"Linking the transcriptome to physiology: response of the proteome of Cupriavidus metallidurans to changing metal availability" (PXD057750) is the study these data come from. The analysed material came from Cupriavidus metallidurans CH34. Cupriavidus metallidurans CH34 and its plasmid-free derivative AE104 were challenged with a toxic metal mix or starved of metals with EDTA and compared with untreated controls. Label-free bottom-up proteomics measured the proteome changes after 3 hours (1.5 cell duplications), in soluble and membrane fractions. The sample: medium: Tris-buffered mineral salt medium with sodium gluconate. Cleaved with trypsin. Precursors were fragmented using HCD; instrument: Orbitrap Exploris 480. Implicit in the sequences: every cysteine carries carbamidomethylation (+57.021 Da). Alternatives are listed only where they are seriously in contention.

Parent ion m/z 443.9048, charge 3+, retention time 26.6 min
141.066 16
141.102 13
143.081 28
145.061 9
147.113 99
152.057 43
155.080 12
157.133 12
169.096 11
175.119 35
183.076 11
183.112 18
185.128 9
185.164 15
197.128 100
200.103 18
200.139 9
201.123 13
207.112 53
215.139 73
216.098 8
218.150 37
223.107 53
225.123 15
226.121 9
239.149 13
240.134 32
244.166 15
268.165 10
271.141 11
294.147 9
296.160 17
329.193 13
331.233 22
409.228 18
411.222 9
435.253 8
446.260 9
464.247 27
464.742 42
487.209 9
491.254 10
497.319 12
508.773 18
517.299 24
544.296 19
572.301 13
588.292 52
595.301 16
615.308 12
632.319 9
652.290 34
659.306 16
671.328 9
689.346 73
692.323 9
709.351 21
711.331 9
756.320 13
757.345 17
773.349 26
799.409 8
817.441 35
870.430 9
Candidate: ELAAQKGDADLAK
Confidence in the match: secure
Calculated mass: 1328.6936 Da
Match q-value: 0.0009
Termini: one end was not made by the enzyme
Residues the ladder does not order: E1-L2, A4-Q5
Ion assignments:
141.066 16 n/a
141.102 13 n/a
143.081 28 n/a
145.061 9 n/a
147.113 99 y1
152.057 43 n/a
155.080 12 n/a
157.133 12 n/a
169.096 11 n/a
175.119 35 n/a
183.076 11 n/a
183.112 18 n/a
185.128 9 n/a
185.164 15 n/a
197.128 100 n/a
200.103 18 n/a
200.139 9 y2-H2O
201.123 13 y2-NH3
207.112 53 n/a
215.139 73 a2
216.098 8 n/a
218.150 37 y2
223.107 53 n/a
225.123 15 b2-H2O
226.121 9 n/a
239.149 13 n/a
240.134 32 n/a
244.166 15 n/a
268.165 10 n/a
271.141 11 internal AAQ
294.147 9 n/a
296.160 17 b3-H2O
329.193 13 n/a
331.233 22 y3
409.228 18 y8++
411.222 9 n/a
435.253 8 n/a
446.260 9 y4
464.247 27 y9-H2O++
464.742 42 y9-NH3++
487.209 9 n/a
491.254 10 n/a
497.319 12 n/a
508.773 18 y10++
517.299 24 y5
544.296 19 y11++
572.301 13 n/a
588.292 52 n/a
595.301 16 n/a
615.308 12 n/a
632.319 9 y6
652.290 34 n/a
659.306 16 n/a
671.328 9 n/a
689.346 73 y7
692.323 9 n/a
709.351 21 n/a
711.331 9 n/a
756.320 13 n/a
757.345 17 n/a
773.349 26 n/a
799.409 8 n/a
817.441 35 y8
870.430 9 n/a